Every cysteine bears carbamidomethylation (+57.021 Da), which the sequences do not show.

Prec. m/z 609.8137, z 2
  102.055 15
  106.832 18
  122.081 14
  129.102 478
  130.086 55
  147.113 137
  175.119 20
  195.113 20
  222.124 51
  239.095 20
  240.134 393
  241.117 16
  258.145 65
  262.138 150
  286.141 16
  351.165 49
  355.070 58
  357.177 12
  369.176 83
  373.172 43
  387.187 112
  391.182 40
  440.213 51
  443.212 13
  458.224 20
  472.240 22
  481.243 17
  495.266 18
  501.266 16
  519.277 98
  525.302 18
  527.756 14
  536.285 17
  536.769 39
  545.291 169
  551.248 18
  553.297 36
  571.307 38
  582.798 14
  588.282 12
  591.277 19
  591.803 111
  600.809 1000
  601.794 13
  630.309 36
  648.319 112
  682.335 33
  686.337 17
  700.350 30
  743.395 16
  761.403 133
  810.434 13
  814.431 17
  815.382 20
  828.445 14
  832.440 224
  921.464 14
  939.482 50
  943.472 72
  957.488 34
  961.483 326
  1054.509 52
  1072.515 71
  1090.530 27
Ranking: {"EKEALEKEDK": "99%"}
Modified residues: none | Formula: C51H87N13O21 | Calculated monoisotopic mass: 1217.6139 Da | Explained intensity: 87% | Measured neutral mass: 1217.613 Da
Interpreted peaks: 600.809 (parent-H2O++), 129.102 (y1-H2O), 240.134 (b2-H2O), 961.483 (y8), 832.440 (y7), 545.291 (y9++), 262.138 (y2), 147.113 (y1), 761.403 (y6), 387.187 (b3), 648.319 (y5), 519.277 (y4), 369.176 (b3-H2O), 943.472 (y8-H2O), 1072.515 (b9), 258.145 (b2), 130.086 (y1-NH3), 1054.509 (b9-H2O), 440.213 (b4-H2O), 939.482 (b8-H2O), 373.172 (y3-H2O), 391.182 (y3), 571.307 (b5), 553.297 (b5-H2O), 630.309 (y5-H2O), 957.488 (b8), 682.335 (b6-H2O), 700.350 (b6), 472.240 (y8-H2O++), 458.224 (b4), 481.243 (y8++), 536.285 (y9-H2O++), 814.431 (y7-H2O), 241.117 (b2-NH3), 501.266 (y4-H2O), 743.395 (y6-H2O), 102.055 (a1), 828.445 (b7), 527.756 (b9-H2O++), 443.212 (EALE internal), 810.434 (b7-H2O)

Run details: Species: Marchantia polymorpha. Experimental condition: run type: fraction series; material: thallus with rhizoids; pooled conditions: Tak-1, Tak-2, Mpfer-1, Mpmri-1; extract: strong cation exchange fractionation; fraction: SCX fraction 6. Protein digestion was performed with trypsin. Which instrument and fragmentation? Q Exactive Plus and HCD.